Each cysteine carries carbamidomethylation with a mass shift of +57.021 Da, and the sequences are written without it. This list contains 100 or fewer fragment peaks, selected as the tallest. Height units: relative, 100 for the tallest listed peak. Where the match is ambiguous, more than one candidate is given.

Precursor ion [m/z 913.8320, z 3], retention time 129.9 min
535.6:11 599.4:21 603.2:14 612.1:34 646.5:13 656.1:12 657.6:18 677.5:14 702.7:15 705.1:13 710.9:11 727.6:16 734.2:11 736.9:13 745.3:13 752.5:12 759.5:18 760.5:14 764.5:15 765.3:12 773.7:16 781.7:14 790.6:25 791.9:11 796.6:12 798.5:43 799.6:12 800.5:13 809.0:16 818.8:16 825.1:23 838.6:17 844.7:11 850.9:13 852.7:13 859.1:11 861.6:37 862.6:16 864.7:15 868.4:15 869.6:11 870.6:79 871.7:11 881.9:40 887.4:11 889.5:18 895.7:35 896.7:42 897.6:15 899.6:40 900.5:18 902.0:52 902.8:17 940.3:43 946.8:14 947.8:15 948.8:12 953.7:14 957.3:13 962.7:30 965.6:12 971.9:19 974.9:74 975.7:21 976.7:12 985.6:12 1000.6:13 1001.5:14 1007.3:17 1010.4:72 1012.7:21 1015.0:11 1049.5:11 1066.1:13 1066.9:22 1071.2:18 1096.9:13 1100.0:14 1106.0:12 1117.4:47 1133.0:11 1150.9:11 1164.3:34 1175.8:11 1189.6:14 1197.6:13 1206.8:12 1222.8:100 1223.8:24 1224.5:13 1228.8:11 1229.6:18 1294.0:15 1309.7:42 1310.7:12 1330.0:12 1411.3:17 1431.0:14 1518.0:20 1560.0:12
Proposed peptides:
* GK[Label:13C(6)15N(2)]QILELAPEELTSPLLTAQWEEK[Label:13C(6)15N(2)] (99%)
Share of listed intensity explained: 33%
Bonds covered: 13 of 23
Observed mass: 2738.474 Da
Order taken from the database: G1-L5, P9-T13, P15-L16, E23-K24
Peak labels: 1222.8 -> y10; 798.5 -> y6; 940.3 -> y16^2; 1309.7 -> y11; 899.6 -> y7; 861.6 -> b8; 1164.3 -> b21^2; 612.1 -> y10^2; 790.6 -> b7; 1223.8 -> y10 13C; 1012.7 -> y8; 599.4 -> y4; 971.9 -> b18^2; 1071.2 -> b20^2; 900.5 -> y7 13C; 759.5 -> b14^2; 1007.3 -> b19^2; 862.6 -> b8 13C; 727.6 -> y5; 864.7 -> b16^2; 1431.0 -> b13; 677.5 -> b6; 1096.9 -> y19^2; 799.6 -> y6 13C; 1310.7 -> y11 13C; 1228.8 -> b22^2

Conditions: In terms of species, the sample is from Staphylococcus aureus subsp. aureus str. Newman. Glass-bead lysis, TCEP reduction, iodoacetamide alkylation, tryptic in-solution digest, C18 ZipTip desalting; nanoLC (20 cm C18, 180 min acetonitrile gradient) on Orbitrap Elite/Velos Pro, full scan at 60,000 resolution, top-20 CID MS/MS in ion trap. Protease used: trypsin. Fragmentation = CID. Fragments were measured at unit resolution, so match them within 0.5 m/z.